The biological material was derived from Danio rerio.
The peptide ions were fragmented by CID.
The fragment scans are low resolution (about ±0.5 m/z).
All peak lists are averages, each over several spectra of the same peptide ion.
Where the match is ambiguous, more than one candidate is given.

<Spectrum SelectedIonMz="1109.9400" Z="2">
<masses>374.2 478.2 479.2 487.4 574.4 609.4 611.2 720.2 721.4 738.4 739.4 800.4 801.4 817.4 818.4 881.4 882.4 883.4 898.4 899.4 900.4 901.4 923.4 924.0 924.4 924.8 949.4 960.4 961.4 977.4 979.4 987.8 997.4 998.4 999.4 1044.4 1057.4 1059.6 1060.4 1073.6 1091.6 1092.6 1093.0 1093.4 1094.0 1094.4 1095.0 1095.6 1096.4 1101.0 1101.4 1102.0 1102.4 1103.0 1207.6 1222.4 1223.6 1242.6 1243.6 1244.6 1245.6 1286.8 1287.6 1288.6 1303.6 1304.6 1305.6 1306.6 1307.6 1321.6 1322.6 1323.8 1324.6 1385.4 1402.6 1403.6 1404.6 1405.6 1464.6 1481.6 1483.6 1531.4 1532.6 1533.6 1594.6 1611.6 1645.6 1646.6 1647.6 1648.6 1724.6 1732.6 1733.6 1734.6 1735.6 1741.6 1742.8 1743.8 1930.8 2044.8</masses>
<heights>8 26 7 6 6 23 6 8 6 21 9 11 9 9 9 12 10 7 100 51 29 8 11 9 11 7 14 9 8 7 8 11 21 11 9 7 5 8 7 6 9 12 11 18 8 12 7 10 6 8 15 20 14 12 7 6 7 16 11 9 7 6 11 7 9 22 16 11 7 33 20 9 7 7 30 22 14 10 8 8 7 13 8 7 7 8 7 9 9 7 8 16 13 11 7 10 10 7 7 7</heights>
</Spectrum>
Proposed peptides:
#1 MIEISNEC[Carbamidomethyl]MNVC[Carbamidomethyl]EMGMDR - near certain, 99%
PTMs: carbamidomethylation on C8 and carbamidomethylation on C12
Calculated monoisotopic mass: 2217.8655 Da
Cleavages seen: 13 of 17
Peak labels:
y4 478.2
y5 609.4
y6 738.4
y7 898.4
y8 997.4
y10 1242.6
y11 1402.6
y12 1531.4
y13 1645.6
y14 1732.6
y15++ 923.4
y17++ 1044.4
b3 374.2
b4 487.4
b5 574.4
b7 817.4
b8 977.4
b10 1222.4
b11 1321.6
b12 1481.6
b14 1741.6
b17 2044.8
y7-NH3 881.4
y9-H2O 1093.4
y11-NH3 1385.4
b7-NH3 800.4
b8-NH3 960.4
b9-NH3 1091.6
b11-H2O 1303.6
b11-NH3 1304.6
b12-NH3 1464.6
b14-NH3 1724.6
a8 949.4
precursor-H2O++ 1101.0
y4 isotope 479.2
y6 isotope 739.4
y7 isotope 899.4
y8 isotope 998.4
y10 isotope 1243.6
b11-NH3 isotope 1305.6
b11 isotope 1322.6
y11 isotope 1403.6
y12 isotope 1532.6
y13 isotope 1646.6
y14 isotope 1733.6